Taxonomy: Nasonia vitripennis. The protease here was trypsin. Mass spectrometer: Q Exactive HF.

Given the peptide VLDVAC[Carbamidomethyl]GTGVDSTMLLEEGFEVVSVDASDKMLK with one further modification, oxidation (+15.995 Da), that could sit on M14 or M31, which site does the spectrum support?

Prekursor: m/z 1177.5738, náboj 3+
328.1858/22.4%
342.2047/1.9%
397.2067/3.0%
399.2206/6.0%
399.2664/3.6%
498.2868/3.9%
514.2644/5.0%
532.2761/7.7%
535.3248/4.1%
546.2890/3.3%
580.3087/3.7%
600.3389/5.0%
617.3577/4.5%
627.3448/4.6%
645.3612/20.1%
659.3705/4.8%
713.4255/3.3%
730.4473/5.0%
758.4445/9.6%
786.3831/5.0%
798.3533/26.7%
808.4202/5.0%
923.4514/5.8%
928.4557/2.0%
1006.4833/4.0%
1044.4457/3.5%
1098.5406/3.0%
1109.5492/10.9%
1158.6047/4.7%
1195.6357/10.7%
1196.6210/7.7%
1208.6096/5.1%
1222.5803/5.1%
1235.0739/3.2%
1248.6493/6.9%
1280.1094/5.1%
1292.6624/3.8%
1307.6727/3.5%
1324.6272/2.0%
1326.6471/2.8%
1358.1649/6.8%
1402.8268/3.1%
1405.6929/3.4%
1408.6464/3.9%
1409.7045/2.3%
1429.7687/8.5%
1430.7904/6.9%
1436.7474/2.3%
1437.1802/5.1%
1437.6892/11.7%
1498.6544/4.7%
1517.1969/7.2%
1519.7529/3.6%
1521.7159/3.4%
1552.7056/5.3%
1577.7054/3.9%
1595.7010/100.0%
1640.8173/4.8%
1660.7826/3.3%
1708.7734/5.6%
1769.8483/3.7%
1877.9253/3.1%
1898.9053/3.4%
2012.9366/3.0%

M31, not M14, is consistent with y_8 at 923.4514, y_10 at 1109.5492 and y_11 at 1208.6096. Answer: M31 (VLDVAC[Carbamidomethyl]GTGVDSTMLLEEGFEVVSVDASDKM[Oxidation]LK).

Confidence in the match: 99%
Fragment ions:
328.1858: b_3
399.2206: int(LDVA)
498.2868: b_5
535.3248: y_4
808.4202: y_7
923.4514: y_8
1006.4833: y_18++
1109.5492: y_10
1208.6096: y_11
1222.5803: y_22++
1280.1094: y_23++
1307.6727: y_12
1358.1649: y_25++
1436.7474: y_13
1437.1802: y_27++
1437.6892: y_27++ M+1
1517.1969: y_28++
1552.7056: y_29++
1640.8173: y_15
1769.8483: y_16
1898.9053: y_17